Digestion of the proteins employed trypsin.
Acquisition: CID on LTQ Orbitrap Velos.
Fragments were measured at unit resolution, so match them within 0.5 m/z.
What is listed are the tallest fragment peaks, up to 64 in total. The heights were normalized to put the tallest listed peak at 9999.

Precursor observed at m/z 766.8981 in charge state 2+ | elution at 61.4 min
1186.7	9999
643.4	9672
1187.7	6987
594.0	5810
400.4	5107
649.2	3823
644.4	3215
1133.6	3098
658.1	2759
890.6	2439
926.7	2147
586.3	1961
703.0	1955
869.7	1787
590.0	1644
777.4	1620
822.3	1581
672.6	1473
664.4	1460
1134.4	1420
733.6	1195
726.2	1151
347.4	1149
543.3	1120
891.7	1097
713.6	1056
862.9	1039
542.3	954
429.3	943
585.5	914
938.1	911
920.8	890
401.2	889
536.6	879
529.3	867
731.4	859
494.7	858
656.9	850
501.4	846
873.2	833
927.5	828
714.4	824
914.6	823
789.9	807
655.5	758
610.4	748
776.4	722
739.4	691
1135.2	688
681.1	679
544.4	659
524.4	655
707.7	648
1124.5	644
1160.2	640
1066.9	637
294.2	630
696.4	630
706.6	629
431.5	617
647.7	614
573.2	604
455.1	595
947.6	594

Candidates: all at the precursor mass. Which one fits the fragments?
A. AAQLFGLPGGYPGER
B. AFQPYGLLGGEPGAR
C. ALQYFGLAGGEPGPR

Which one? B, AFQPYGLLGGEPGAR.

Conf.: 99%
What each peak is: b3 (347.4) | y4 (400.4) | y5 (529.3) | y6 (586.3) | y12 2+ (594.0) | y7 (643.4) | y7 isotope (644.4) | y13-H2O 2+ (649.2) | y13 2+ (658.1) | b6 (664.4) | y14 2+ (731.4) | y8-NH3 (739.4) | b7 (777.4) | y9 (869.7) | b8 (890.6) | b8 isotope (891.7) | y10 (926.7) | y10 isotope (927.5) | b9 (947.6) | b11 (1133.6) | y12 (1186.7) | y12 isotope (1187.7)